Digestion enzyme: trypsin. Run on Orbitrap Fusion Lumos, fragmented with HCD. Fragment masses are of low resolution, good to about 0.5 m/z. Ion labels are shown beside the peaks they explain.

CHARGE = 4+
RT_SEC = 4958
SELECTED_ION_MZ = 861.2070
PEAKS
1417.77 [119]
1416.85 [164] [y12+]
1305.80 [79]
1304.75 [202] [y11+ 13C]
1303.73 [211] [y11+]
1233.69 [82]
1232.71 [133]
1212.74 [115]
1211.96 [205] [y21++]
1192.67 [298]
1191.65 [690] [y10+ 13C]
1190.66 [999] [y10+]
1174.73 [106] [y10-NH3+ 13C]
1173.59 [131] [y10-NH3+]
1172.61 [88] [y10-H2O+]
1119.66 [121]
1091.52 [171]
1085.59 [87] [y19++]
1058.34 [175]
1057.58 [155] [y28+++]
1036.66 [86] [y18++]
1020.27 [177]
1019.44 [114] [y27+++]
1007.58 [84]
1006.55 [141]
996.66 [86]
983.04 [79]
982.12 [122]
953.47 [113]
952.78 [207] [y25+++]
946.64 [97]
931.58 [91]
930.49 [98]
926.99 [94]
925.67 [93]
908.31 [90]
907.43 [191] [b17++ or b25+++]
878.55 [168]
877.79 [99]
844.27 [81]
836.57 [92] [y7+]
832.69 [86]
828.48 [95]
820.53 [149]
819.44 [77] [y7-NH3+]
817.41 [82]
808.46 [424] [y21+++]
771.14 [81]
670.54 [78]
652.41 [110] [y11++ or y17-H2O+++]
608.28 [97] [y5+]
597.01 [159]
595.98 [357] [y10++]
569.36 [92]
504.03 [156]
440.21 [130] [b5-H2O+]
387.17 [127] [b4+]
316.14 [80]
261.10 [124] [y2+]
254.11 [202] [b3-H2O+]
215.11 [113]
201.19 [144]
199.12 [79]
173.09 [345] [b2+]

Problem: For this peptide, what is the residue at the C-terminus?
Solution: It is lysine (K).

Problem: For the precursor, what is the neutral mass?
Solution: 3440.799 Da, the result of (m/z minus 1.00728) times 4.

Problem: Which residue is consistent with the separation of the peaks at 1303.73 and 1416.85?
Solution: Difference 113.12, in line with leucine or isoleucine (L/I) (residue mass 113.08).

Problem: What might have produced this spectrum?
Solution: ATVDAEGNFDPRPVETLNVIIPEKLDSFINK
Conf.: 99%

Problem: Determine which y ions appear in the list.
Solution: y2, y5, y7, y10, y11, y12, y18, y19, y21, y25, y27 and y28.